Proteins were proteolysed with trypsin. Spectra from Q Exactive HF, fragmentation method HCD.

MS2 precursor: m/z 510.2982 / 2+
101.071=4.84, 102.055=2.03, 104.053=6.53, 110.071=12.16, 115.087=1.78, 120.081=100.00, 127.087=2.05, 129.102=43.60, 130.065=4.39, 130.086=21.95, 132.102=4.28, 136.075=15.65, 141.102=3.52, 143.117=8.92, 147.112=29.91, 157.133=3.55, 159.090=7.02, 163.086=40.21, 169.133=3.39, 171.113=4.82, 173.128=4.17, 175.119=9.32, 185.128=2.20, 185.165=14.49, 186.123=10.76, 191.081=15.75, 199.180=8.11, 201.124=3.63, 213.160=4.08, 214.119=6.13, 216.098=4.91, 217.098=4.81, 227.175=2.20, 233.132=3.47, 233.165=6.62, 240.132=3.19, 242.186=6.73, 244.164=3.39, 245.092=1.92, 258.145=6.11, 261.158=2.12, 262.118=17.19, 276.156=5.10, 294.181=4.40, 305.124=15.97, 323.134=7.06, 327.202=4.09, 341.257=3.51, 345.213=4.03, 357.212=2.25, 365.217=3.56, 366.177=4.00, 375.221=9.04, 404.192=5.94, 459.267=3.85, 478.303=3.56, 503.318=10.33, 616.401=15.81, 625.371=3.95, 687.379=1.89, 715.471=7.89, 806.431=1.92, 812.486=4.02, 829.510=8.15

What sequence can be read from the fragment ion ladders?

The precursor is at m/z 510.2982, its charge is 2+, and its neutral mass is 1018.582 Da.

y series, C-terminal end first, starting from the mass of water plus a proton (19.018):
y1 147.112: +128.094 = K
y2 276.156: +129.044 = E
y3 375.221: +99.065 = V
y4 503.318: +128.097 = K
y5 616.401: +113.083 = L/I
y6 715.471: +99.070 = V
y7 829.510: +114.039 = N
Going from the last y ion to the whole peptide (MH+): 190.08 = F with the terminal +43.01

b ions read from the N-terminal end; the starting point is a proton (1.007):
b1 191.081: +190.074 = F with the terminal +43.01
b2 305.124: +114.043 = N
b3 404.192: +99.068 = V

The matched peptide is [Carbamyl]-FNVLKVEK, calculated mass 1018.581 Da. Telling L from I takes more than these masses.

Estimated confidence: highly likely
Peak identities:
- 147.112: y1
- 276.156: y2
- 375.221: y3
- 503.318: y4
- 616.401: y5
- 715.471: y6
- 829.510: y7
- 191.081: b1
- 305.124: b2
- 404.192: b3
- 129.102: y1-H2O
- 130.086: y1-NH3
- 258.145: y2-H2O
- 357.212: y3-H2O
- 812.486: y7-NH3
- 163.086: a1
- 185.165: VL-CO internal
- 186.123: NV-CO internal
- 213.160: VL internal
- 214.119: NV internal
- 242.186: LK internal
- 327.202: NVL internal
- 102.055: imm. E
- 120.081: imm. F